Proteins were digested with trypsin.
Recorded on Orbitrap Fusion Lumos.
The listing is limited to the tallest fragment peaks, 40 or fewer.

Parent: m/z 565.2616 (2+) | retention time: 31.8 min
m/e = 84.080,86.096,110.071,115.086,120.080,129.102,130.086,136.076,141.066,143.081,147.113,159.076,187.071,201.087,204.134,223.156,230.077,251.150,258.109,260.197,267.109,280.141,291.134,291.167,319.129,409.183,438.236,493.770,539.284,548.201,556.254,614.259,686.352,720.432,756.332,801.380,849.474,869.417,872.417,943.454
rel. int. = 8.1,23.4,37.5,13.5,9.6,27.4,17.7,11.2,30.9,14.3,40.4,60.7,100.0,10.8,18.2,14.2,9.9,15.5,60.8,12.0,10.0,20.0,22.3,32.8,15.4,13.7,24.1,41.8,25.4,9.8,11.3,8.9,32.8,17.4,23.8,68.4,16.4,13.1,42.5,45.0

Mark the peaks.
187.071 = b2, 801.380 = y7, 258.109 = b3, 159.076 = a2, 943.454 = y9, 872.417 = y8, 147.113 = y1, 291.167 = y3, 686.352 = y6, 129.102 = y1-H2O, 539.284 = y5, 438.236 = y4, 204.134 = y2, 130.086 = y1-NH3, 556.254 = p-H2O++, 201.087 = internal EA, 120.080 = imm(F), 84.080 = imm(K-NH3)

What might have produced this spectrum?
GEAADFTFSGK - almost certain
Further peaks fit a co-eluting peptide: AAHEFAELLK [z=2] - 143.081 = b2, 260.197 = y2, 280.141 = b3, 409.183 = b4, 720.432 = y6, 756.332 = b7, 849.474 = y7, 869.417 = b8